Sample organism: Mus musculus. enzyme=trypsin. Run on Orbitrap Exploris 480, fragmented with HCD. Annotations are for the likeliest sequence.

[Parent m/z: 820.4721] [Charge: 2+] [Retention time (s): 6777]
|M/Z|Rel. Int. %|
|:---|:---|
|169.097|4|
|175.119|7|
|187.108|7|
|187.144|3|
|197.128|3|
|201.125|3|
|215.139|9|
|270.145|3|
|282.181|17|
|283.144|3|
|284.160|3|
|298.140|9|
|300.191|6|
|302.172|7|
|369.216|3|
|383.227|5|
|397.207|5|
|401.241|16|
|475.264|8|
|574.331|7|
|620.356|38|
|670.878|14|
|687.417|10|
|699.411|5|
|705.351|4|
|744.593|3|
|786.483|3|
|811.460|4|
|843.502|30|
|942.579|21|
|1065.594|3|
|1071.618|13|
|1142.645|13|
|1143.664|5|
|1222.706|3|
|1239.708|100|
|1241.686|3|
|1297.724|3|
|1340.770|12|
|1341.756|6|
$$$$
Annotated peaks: 175.12 is y1 | 475.26 is y4 | 574.33 is y5 | 687.42 is y6 | 786.48 is y7 | 843.50 is y8 | 942.58 is y9 | 1071.62 is y10 | 1142.65 is y11 | 1239.71 is y12 | 620.36 is y12^2+ | 1340.77 is y13 | 670.88 is y13^2+ | 187.11 is b2 | 300.19 is b3 | 401.24 is b4 | 1222.71 is b13 | 169.10 is b2-H2O | 282.18 is b3-H2O | 383.23 is b4-H2O | 811.46 is p-H2O^2+ | 187.14 is internal IT-CO | 197.13 is internal IT-H2O | 201.13 is internal SI | 215.14 is internal IT | 270.15 is internal TPA | 284.16 is internal SIT-H2O | 298.14 is internal PAE | 302.17 is internal SIT | 397.21 is internal PAEV
Suggested sequence: VSITPAEVGVLVGKDR, almost certain, 99%
Molecular formula: C72H126N20O23 | Calculated monoisotopic mass: 1638.9305 Da | Precursor mass error: -0.5 ppm | Intensity explained: 91% | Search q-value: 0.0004 | Source protein: Profilin-1 (Pfn1, P62962) | Residues: 41-56 | Organism: Mus musculus | Precursor neutral mass: 1638.930 Da | Termini: one end was not made by the enzyme | Stretches of unproven order: V1-S2, K14-D15